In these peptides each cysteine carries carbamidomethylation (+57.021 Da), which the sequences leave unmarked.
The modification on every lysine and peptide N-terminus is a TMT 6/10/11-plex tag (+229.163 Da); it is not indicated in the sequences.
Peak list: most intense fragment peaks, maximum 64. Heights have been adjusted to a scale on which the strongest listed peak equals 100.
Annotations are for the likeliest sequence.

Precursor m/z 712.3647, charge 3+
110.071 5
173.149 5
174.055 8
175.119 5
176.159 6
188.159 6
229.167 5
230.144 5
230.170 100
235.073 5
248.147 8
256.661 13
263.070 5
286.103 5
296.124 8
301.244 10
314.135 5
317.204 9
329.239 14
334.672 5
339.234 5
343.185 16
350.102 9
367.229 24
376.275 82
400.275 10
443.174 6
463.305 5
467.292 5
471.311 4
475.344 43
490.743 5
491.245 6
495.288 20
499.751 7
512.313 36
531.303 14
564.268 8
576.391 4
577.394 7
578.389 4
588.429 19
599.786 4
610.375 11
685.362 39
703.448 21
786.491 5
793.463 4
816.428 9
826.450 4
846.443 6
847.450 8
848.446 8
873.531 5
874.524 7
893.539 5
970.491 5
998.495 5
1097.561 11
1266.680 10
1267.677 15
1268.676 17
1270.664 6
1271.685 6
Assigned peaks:
ion	m/z
y1+ +K	376.275
y2+ +V	475.344
y3+ +L	588.429
y4+ +D	703.448
b1+ +H	367.229
b2+ +Q	495.288
b2++	248.147
b3+ +W[Trp->Kynurenin]	685.362
b3++	343.185
b6+ +PSE	998.495
b6++	499.751
b7++ +E	564.268
b8++ +A	599.786
y5-CH4SO+	786.491
b3-NH3++	334.672
b6-H2O++	490.743
a1+	339.234
a2+	467.292
a6+	970.491
int SM[Oxidation]	235.073
int M[Oxidation]D	263.070
int PSE-H2O	296.124
int PSE	314.135
int SM[Oxidation]D	350.102
int PSEE	443.174
immonium H	110.071
whole tag	230.170
b6-H2O++ 13C	491.245
Peptide: HQW[Trp->Kynurenin]PSEEASM[Oxidation]DLVK (fairly high, 90%)
Chemical formula: C87[13C]8H149N21[15N]2O30S | Theoretical neutral mass: 2134.0771 Da | Mass error: -2.2 ppm | Bonds covered: 10 of 13 | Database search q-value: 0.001

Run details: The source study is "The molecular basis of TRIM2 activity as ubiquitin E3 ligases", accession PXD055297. Species listed for the study: Homo sapiens and Mus musculus. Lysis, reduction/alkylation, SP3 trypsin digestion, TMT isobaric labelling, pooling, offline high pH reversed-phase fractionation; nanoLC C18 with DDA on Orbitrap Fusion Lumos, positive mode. The sample: method: TMT isobaric labelling, high pH reversed-phase fractionation, nanoLC-MS/MS DDA; fraction: fraction 10. The peptides result from digestion with trypsin. Fragmentation was carried out by HCD.